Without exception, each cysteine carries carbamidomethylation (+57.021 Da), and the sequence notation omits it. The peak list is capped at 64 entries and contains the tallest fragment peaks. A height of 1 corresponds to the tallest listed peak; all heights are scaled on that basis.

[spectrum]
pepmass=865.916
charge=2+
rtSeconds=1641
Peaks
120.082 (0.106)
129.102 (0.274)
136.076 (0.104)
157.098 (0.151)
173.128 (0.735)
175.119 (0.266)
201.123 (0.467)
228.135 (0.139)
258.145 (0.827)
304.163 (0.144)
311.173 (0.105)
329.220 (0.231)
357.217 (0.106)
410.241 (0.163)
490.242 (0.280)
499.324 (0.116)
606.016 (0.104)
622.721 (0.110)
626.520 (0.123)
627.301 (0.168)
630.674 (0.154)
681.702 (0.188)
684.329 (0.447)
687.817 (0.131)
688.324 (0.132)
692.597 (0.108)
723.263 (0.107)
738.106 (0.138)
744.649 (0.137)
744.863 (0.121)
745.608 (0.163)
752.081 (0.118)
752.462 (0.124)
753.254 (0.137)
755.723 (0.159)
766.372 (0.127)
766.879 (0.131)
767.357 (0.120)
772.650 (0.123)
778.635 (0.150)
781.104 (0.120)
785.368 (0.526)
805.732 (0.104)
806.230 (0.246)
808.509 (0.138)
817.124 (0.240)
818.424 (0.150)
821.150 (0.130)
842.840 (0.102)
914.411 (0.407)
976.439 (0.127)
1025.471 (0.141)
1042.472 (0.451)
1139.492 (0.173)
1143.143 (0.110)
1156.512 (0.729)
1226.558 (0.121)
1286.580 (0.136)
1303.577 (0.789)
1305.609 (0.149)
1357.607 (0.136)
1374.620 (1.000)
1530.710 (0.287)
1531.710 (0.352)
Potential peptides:
* TVGVAFNQETGHWER	confident, 99%
PTMs: none | Elemental formula: C76H111N23O24 | Calculated monoisotopic mass: 1729.8172 Da | Cleavages seen: 13 of 14 | Neutral mass: 1729.817 Da
Peak assignments:
120.082,immonium F
129.102,VG-CO internal
157.098,VG internal
173.128,a2
175.119,y1
201.123,b2
228.135,GVA internal
258.145,b3
304.163,y2
329.220,a4
357.217,b4
410.241,b5-H2O
490.242,y3
627.301,y4
684.329,y5
687.817,y11 2+
688.324,y11 2+ isotope
767.357,y6-H2O
785.368,y6
914.411,y7
1042.472,y8
1139.492,y9-NH3
1156.512,y9
1303.577,y10
1357.607,y11-NH3
1374.620,y11
1530.710,y13
1531.710,y13 isotope

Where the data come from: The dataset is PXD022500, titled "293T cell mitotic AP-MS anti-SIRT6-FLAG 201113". Species of origin: Homo sapiens. Experimental condition: strain: HEK293T; material: cells; treatment: paclitaxel (mitotic arrest); time: mitosis; medium: DMEM with 10% fetal bovine serum; extract: anti-FLAG immunoprecipitation, in-gel digest. Protease: trypsin. Spectra from Q Exactive HF, fragmentation method HCD.